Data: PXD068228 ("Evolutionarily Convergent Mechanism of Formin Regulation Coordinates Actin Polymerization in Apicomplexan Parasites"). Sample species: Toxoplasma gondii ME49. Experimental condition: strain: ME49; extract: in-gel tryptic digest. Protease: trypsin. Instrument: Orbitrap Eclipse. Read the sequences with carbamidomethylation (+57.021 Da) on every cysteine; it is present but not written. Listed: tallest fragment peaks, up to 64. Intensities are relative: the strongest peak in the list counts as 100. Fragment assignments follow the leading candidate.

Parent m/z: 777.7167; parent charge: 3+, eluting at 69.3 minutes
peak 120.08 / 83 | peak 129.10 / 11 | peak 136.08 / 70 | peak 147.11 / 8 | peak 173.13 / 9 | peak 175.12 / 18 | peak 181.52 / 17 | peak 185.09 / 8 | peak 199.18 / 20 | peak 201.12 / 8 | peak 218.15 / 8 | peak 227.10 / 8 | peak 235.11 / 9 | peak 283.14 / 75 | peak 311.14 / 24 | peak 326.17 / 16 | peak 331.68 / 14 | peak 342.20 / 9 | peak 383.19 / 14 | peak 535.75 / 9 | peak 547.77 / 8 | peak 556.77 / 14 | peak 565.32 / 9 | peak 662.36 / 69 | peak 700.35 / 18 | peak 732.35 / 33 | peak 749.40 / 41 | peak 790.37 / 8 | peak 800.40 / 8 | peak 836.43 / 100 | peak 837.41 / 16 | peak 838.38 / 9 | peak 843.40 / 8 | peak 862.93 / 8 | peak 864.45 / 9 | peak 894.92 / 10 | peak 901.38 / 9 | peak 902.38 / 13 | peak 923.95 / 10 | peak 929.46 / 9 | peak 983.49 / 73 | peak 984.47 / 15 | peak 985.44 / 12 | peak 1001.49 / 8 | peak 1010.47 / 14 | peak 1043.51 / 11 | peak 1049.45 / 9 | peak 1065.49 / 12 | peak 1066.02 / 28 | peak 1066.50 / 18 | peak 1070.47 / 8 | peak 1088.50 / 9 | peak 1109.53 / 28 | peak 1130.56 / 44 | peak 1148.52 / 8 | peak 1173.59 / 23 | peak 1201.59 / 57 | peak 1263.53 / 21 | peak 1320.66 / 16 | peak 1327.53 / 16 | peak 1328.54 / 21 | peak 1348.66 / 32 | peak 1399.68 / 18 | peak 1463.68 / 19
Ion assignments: 120.08: imm(F), 173.13: a2, 175.12: y1, 185.09: int. SP, 201.12: b2, 227.10: int. PE, 235.11: int. FS, 331.68: y6++, 556.77: b11-H2O++, 565.32: y5, 662.36: y6, 749.40: y7, 836.43: y8, 837.41: b8-H2O, 843.40: y16-NH3++, 983.49: y9, 1043.51: b10, 1066.02: y20++, 1109.53: y21++, 1130.56: b11, 1173.59: a12, 1201.59: b12, 1320.66: a13, 1348.66: b13
Candidates:
- ISSANRPETSSAFFSSPSFVGR 99%
Precursor error: -0.4 ppm
Explained intensity: 53%
Cleavages seen: 11 of 21
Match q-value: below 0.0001
Source protein: Non-specific serine/threonine protein kinase (TGME49_268370, S8F440)
Measured neutral mass: 2330.128 Da
Order taken from the database: S3-S10, S18-G21